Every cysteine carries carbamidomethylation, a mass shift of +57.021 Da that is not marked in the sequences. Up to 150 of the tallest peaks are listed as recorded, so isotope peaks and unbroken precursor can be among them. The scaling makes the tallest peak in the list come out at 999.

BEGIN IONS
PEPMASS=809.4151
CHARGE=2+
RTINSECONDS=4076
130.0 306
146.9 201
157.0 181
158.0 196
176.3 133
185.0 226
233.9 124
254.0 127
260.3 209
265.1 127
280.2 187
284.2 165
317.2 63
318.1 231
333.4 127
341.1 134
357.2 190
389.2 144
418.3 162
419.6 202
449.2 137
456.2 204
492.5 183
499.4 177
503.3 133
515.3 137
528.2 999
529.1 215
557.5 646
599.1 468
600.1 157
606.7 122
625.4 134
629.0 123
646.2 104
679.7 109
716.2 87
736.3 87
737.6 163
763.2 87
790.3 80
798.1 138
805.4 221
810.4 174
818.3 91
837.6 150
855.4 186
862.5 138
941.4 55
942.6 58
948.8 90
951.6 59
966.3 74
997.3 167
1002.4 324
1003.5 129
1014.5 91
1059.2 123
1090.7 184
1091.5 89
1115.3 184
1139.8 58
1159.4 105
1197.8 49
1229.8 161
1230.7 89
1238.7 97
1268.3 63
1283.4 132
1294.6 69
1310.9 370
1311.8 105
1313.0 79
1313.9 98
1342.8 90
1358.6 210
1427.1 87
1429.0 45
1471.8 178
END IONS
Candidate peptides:
* RQQDPETFINEIK - very high, 99%
Modifications: none; Precursor mass error: -0.1 ppm; Cleavages seen: 8 of 12; Organism: Danio rerio; Measured neutral mass: 1616.816 Da; Residues the ladder does not order: R1-D4, E6-T7
Labelled peaks: y1 146.9, y2 260.3, y3 389.2, y4 503.3, y6 763.2, y9 1090.7, b4 528.2, b5 625.4, b7 855.4, b8 1002.4, b10 1229.8, b11 1358.6, b12 1471.8, y1-NH3 130.0, b4 isotope 529.1, b8 isotope 1003.5, b10 isotope 1230.7

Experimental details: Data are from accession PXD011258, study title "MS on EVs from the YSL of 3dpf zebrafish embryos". The sample was obtained from Danio rerio. The digesting enzyme was trypsin. Spectra from LTQ Orbitrap, fragmentation method HCD. MS2 resolution: low (0.5 m/z tolerance).